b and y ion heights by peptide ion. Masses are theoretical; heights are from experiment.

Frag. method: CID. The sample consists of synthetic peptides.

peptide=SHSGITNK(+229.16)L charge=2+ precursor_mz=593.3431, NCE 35
Mz: 225.098; intensity: 350; id: b(2),
Mz: 292.145; intensity: 20; id: b(6)++,
Mz: 312.130; intensity: 110; id: b(3),
Mz: 352.729; intensity: 10; id: y(4)++,
Mz: 369.152; intensity: 50; id: b(4),
Mz: 437.782; intensity: 10; id: y(6)++,
Mz: 481.298; intensity: 80; id: y(7)++,
Mz: 482.236; intensity: 300; id: b(5),
Mz: 489.360; intensity: 110; id: y(2),
Mz: 527.796; intensity: 1000; id: b(8)++,
Mz: 549.827; intensity: 240; id: y(8)++,
Mz: 583.283; intensity: 70; id: b(6),
Mz: 603.403; intensity: 150; id: y(3),
Mz: 697.326; intensity: 60; id: b(7),
Mz: 704.450; intensity: 560; id: y(4),
Mz: 817.534; intensity: 60; id: y(5),
Mz: 874.556; intensity: 430; id: y(6),
Mz: 961.588; intensity: 710; id: y(7)

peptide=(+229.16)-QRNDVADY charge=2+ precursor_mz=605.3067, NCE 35
Mz: 297.108; intensity: 20; id: y(2),
Mz: 358.229; intensity: 20; id: b(1),
Mz: 372.204; intensity: 480; id: b(4)++,
Mz: 421.738; intensity: 90; id: b(5)++,
Mz: 457.256; intensity: 130; id: b(6)++,
Mz: 467.214; intensity: 20; id: y(4),
Mz: 514.330; intensity: 1000; id: b(2),
Mz: 582.241; intensity: 20; id: y(5),
Mz: 628.373; intensity: 220; id: b(3),
Mz: 743.400; intensity: 30; id: b(4),
Mz: 842.468; intensity: 20; id: b(5),
Mz: 852.385; intensity: 10; id: y(7),
Mz: 913.505; intensity: 30; id: b(6),
Mz: 1028.532; intensity: 10; id: b(7)

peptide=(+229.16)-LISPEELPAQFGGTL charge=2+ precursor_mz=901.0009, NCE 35
Mz: 343.254; intensity: 70; id: b(1),
Mz: 456.338; intensity: 160; id: b(2),
Mz: 494.261; intensity: 110; id: y(5),
Mz: 543.370; intensity: 120; id: b(3),
Mz: 622.320; intensity: 70; id: y(6),
Mz: 640.423; intensity: 20; id: b(4),
Mz: 693.357; intensity: 40; id: y(7),
Mz: 769.466; intensity: 100; id: b(5),
Mz: 790.409; intensity: 810; id: y(8),
Mz: 903.493; intensity: 20; id: y(9),
Mz: 1011.592; intensity: 1000; id: b(7),
Mz: 1032.536; intensity: 80; id: y(10),
Mz: 1108.645; intensity: 50; id: b(8),
Mz: 1161.579; intensity: 20; id: y(11),
Mz: 1179.682; intensity: 170; id: b(9),
Mz: 1258.631; intensity: 70; id: y(12),
Mz: 1307.741; intensity: 220; id: b(10),
Mz: 1345.663; intensity: 120; id: y(13),
Mz: 1454.809; intensity: 100; id: b(11),
Mz: 1458.747; intensity: 30; id: y(14),
Mz: 1511.831; intensity: 20; id: b(12)

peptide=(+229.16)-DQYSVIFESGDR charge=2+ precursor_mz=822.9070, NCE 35
Mz: 290.146; intensity: 10; id: y(2),
Mz: 345.197; intensity: 530; id: b(1),
Mz: 347.167; intensity: 30; id: y(3),
Mz: 355.659; intensity: 10; id: y(6)++,
Mz: 434.199; intensity: 740; id: y(4),
Mz: 473.256; intensity: 340; id: b(2),
Mz: 505.251; intensity: 20; id: y(9)++,
Mz: 563.242; intensity: 110; id: y(5),
Mz: 586.783; intensity: 90; id: y(10)++,
Mz: 636.319; intensity: 360; id: b(3),
Mz: 710.310; intensity: 400; id: y(6),
Mz: 723.351; intensity: 630; id: b(4),
Mz: 922.463; intensity: 200; id: y(8),
Mz: 935.504; intensity: 1000; id: b(6),
Mz: 1009.495; intensity: 530; id: y(9),
Mz: 1082.572; intensity: 440; id: b(7),
Mz: 1172.558; intensity: 400; id: y(10),
Mz: 1211.615; intensity: 930; id: b(8),
Mz: 1298.647; intensity: 110; id: b(9),
Mz: 1300.617; intensity: 610; id: y(11),
Mz: 1355.668; intensity: 30; id: b(10),
Mz: 1470.695; intensity: 870; id: b(11)

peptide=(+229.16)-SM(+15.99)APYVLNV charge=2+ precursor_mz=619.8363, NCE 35
Mz: 232.129; intensity: 242; id: y(2),
Mz: 345.213; intensity: 227; id: y(3),
Mz: 444.282; intensity: 61; id: y(4),
Mz: 464.238; intensity: 30; id: b(2),
Mz: 535.275; intensity: 197; id: b(3),
Mz: 704.398; intensity: 121; id: y(6),
Mz: 795.391; intensity: 288; id: b(5),
Mz: 894.459; intensity: 1000; id: b(6),
Mz: 1007.543; intensity: 803; id: b(7)